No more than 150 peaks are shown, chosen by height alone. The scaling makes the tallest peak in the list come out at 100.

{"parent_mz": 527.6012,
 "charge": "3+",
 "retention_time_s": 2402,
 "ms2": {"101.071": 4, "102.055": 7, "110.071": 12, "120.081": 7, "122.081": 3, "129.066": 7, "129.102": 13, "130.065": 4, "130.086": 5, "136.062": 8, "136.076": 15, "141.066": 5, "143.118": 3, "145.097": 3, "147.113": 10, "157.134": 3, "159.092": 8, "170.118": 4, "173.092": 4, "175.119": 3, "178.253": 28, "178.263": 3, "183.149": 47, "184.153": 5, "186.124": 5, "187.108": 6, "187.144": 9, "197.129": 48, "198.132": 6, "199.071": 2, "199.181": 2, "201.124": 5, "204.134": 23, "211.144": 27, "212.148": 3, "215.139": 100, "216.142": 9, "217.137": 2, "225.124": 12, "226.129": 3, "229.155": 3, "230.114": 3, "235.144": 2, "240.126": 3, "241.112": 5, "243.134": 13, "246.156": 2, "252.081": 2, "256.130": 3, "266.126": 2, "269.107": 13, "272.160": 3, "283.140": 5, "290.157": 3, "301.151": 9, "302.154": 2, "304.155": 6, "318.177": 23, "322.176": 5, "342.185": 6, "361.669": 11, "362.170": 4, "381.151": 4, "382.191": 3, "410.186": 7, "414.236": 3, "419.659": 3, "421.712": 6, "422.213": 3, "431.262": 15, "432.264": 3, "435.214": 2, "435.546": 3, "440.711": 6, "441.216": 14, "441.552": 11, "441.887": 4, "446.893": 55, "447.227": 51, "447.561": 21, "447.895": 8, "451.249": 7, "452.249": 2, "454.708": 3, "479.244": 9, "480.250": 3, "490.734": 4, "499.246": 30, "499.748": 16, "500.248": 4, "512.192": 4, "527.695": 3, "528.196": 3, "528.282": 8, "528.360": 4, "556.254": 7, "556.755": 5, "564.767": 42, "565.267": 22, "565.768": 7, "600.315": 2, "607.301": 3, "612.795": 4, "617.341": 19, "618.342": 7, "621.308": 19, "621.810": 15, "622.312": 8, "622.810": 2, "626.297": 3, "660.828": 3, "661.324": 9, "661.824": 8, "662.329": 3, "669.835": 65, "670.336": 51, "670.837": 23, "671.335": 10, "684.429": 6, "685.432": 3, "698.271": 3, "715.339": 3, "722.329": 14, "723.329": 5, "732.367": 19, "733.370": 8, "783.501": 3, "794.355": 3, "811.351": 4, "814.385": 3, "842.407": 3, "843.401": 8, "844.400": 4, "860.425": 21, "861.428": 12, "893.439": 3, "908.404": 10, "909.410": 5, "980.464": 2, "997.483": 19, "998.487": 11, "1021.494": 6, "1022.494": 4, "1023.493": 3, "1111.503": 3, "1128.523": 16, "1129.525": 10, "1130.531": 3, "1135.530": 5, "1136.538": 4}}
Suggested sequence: ELPIMHQDWLNGK [0.99]
Formula: C71H109N19O20S; Monoisotopic mass: 1579.7817 Da; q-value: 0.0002; Neutral mass: 1579.782 Da; Cleavage: one end was not made by the enzyme
What each peak is:
- immonium Q, 101.07
- a1, 102.06
- immonium H, 110.07
- y1-H2O, 129.10
- y1-NH3, 130.09
- y1, 147.11
- immonium W, 159.09
- internal LP-CO, 183.15
- internal LP-CO M+1, 184.15
- y2-H2O, 186.12
- y2-NH3, 187.11
- y2, 204.13
- internal LP, 211.14
- internal LP M+1, 212.15
- a2, 215.14
- a2 M+1, 216.14
- b2-H2O, 225.12
- b2-H2O M+1, 226.13
- internal MH-CO, 241.11
- b2, 243.13
- internal HQ, 266.13
- internal MH, 269.11
- y3-NH3, 301.15
- y3-NH3 M+1, 302.15
- y3, 318.18
- b3-H2O, 322.18
- internal PIM, 342.19
- internal HQD, 381.15
- internal IMH, 382.19
- y4-NH3, 414.24
- y7-H2O 2+, 421.71
- y7-H2O 2+ M+1, 422.21
- y4, 431.26
- y4 M+1, 432.26
- y11 3+, 446.89
- y11 3+ M+1, 447.23
- y11 3+ M+2, 447.56
- y11 3+ M+3, 447.90
- internal PIMH, 479.24
- internal PIMH M+1, 480.25
- y8-NH3 2+, 490.73
- y8 2+, 499.25
- y8 2+ M+1, 499.75
- y8 2+ M+2, 500.25
- internal MHQD, 512.19
- y9-NH3 2+, 556.25
- y9-NH3 2+ M+1, 556.76
- y9 2+, 564.77
- y9 2+ M+1, 565.27
- y9 2+ M+2, 565.77
- y5-NH3, 600.32
- internal PIMHQ, 607.30
- y10-NH3 2+, 612.80
- y5, 617.34
- y5 M+1, 618.34
- y10 2+, 621.31
- y10 2+ M+1, 621.81
- y10 2+ M+2, 622.31
- y10 2+ M+3, 622.81
- y11-H2O 2+, 660.83
- y11-NH3 2+, 661.32
- y11-NH3 2+ M+1, 661.82
- y11-NH3 2+ M+2, 662.33
- y11 2+, 669.84
- y11 2+ M+1, 670.34
- y11 2+ M+2, 670.84
- y11 2+ M+3, 671.34
- y6-NH3, 715.34
- internal PIMHQD, 722.33
- internal PIMHQD M+1, 723.33
- y6, 732.37
- y6 M+1, 733.37
- y7-NH3, 843.40
- y7-NH3 M+1, 844.40
- y7, 860.43
- y7 M+1, 861.43
- y8-NH3, 980.46
- y8, 997.48
- y8 M+1, 998.49
- y9-NH3, 1111.50
- y9, 1128.52
- y9 M+1, 1129.53
- y9 M+2, 1130.53

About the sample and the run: This one is from Homo sapiens. The study examines how ACAD10 and ACAD11 metabolize 4-hydroxy fatty acids and how ACAD10 is internally cleaved during maturation. This dataset contains proteomic analysis of HA-tagged ACAD10 pulled down from HepG2 cells, used to map the internal cleavage site of ACAD10 by searching with trypsin or GluC (semi-specific) digestion settings. Experimental condition: material: cell lysate affinity pull-down; extract: anti-HA pull-down. Proteins were proteolysed with trypsin. Acquisition details: instrument Orbitrap Fusion Lumos, fragmentation HCD.